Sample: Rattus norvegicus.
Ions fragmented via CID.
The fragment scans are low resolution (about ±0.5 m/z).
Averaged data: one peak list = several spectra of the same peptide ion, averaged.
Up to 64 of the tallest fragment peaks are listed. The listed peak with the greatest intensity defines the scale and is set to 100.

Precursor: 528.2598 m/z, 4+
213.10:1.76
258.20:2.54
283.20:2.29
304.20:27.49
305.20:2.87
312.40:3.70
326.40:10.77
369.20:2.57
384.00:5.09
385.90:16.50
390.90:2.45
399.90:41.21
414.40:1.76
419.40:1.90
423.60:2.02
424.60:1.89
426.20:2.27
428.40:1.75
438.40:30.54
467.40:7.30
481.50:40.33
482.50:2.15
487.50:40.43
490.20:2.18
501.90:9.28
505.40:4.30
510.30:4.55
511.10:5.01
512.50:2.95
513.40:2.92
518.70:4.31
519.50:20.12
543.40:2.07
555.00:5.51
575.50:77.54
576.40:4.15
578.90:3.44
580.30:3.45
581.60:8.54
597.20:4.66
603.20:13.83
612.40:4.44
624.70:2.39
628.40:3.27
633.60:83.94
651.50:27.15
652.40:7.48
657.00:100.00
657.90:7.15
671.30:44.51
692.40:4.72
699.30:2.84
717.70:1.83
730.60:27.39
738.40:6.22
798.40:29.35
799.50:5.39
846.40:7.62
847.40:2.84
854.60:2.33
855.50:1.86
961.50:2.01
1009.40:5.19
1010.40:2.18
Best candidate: VLRPGGAFYFM[Oxidation]EHVADER (almost certain)
Calculated mass: 2109.0102 Da; Cleavages seen: 11 of 17
Annotated peaks: y10²⁺ 657.00; y16³⁺ 633.60; y9²⁺ 575.50; y17³⁺ 671.30; b8²⁺ 399.90; y11³⁺ 487.50; b9²⁺ 481.50; y10³⁺ 438.40; b8 798.40; y2 304.20; y11²⁺ 730.60; b7 651.50; b16³⁺ 603.20; b7²⁺ 326.40; y8²⁺ 501.90; y15³⁺ 581.60; b7 13C 652.40; b10²⁺ 555.00; b8 13C 799.50; b6 580.30; b11²⁺ 628.40; b3 369.20; y4 490.20; b9 961.50; b2 213.10